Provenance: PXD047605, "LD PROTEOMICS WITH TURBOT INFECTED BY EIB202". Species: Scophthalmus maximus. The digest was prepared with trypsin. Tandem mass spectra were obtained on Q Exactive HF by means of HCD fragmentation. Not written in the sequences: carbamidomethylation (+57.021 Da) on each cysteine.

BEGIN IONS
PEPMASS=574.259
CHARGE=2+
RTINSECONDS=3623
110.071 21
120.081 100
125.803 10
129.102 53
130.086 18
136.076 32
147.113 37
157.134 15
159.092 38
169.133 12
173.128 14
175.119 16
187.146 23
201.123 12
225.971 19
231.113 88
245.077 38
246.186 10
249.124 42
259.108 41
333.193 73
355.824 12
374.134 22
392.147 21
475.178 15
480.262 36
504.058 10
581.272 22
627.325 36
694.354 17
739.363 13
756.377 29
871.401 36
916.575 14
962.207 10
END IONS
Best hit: EFDEFFWK [0.99]
Chemical formula: C58H70N10O15; Matched intensity: 62%; Cleavages seen: 6 of 7; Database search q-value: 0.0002; Precursor neutral mass: 1146.503 Da
Assigned peaks:
120.081 → imm(F)
129.102 → y1-H2O
130.086 → y1-NH3
147.113 → y1
159.092 → imm(W)
245.077 → int. DE
249.124 → a2
259.108 → b2-H2O
333.193 → y2
374.134 → b3-H2O
392.147 → b3
480.262 → y3
627.325 → y4
756.377 → y5
871.401 → y6